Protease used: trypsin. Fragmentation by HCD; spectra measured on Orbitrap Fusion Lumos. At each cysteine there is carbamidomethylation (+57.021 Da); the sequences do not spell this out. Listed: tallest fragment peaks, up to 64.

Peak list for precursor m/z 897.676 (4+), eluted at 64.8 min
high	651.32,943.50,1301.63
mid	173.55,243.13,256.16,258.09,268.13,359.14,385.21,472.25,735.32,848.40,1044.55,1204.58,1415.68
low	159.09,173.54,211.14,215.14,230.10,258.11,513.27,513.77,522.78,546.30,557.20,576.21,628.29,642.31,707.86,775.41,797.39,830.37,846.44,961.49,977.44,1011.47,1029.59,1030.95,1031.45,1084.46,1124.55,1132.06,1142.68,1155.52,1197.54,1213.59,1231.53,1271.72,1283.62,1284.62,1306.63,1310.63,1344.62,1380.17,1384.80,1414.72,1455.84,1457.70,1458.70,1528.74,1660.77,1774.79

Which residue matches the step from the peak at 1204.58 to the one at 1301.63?
The peaks are 97.05 apart, matching proline (P) with residue mass 97.05.

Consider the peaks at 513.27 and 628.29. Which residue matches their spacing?
The residue matching the gap of 115.02 is aspartate (D), residue mass 115.03.

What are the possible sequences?
AALEQDMAFWYGPHWQEIIPCTPATQHYVK, 0.99

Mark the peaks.
546.30 y(4), 775.41 y(6), 846.44 y(7), 943.50 y(8), 472.25 y(8)++, 1044.55 y(9), 522.78 y(9)++, 1204.58 y(10), 1301.63 y(11), 651.32 y(11)++, 1414.72 y(12), 707.86 y(12)++, 256.16 b(3), 385.21 b(4), 513.27 b(5), 628.29 b(6), 830.37 b(8), 977.44 b(9), 1030.95 b(17)++, 513.77 y(9)-H2O++, 1283.62 y(11)-H2O, 642.31 y(11)-H2O++, 211.14 internal-IP, 215.14 internal-LE-CO, 230.10 internal-PC-CO, 243.13 internal-LE, 258.09 internal-PC, 258.11 internal-EQ, 359.14 internal-PCT, 159.09 imm(W), 1031.45 b(17)++ iso1, 1284.62 y(11)-H2O iso1